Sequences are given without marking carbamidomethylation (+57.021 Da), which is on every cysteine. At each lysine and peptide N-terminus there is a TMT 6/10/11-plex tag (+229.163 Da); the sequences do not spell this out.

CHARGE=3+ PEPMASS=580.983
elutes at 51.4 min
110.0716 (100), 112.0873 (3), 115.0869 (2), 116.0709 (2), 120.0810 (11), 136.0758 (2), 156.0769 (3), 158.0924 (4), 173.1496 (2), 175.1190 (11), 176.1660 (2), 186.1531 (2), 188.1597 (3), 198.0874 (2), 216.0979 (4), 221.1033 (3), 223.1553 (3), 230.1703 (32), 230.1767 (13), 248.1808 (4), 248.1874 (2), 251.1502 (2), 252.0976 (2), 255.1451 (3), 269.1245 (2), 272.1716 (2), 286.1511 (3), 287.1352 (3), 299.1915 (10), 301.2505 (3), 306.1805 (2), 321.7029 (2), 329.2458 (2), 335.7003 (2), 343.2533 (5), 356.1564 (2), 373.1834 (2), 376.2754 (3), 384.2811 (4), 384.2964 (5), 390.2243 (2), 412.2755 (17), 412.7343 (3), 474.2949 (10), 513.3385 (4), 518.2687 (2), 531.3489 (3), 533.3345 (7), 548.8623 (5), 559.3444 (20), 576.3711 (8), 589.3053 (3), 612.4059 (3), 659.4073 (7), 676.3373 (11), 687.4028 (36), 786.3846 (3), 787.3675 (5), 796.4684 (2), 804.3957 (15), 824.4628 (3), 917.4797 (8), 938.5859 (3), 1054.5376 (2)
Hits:
#1 S(-18.01)IFQHIQSAQSQR | good, 90%
Mods: dehydration on S1
Chemical formula: C73[13C]4H122N23[15N]O22
Matched intensity: 74%
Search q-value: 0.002
Precursor neutral mass: 1739.927 Da
Order taken from the database: Q10-Q12
Assigned peaks: 175.1190 (y1+), 518.2687 (y4+), 589.3053 (y5+), 676.3373 (y6+), 804.3957 (y7+), 917.4797 (y8+), 1054.5376 (y9+), 299.1915 (b1+), 412.2755 (b2+), 559.3444 (b3+), 687.4028 (b4+), 824.4628 (b5+), 412.7343 (b5++), 158.0924 (y1-NH3+), 286.1511 (y2-NH3+), 373.1834 (y3-NH3+), 786.3846 (y7-H2O+), 787.3675 (y7-NH3+), 384.2811 (a2+), 531.3489 (a3+), 659.4073 (a4+), 796.4684 (a5+), 198.0874 (internal QS-H2O), 216.0979 (internal QS), 223.1553 (internal HI-CO), 251.1502 (internal HI), 269.1245 (internal QSA-H2O), 287.1352 (internal QSA), 110.0716 (imm. H), 112.0873 (imm. R-NH3), 120.0810 (imm. F), 230.1703 (tag ion)

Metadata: The material is from Homo sapiens. Sample conditions: run type: fraction series; material: cells; fraction: 8. Digested with trypsin. Fragment spectra were generated by HCD and measured on Q Exactive HF.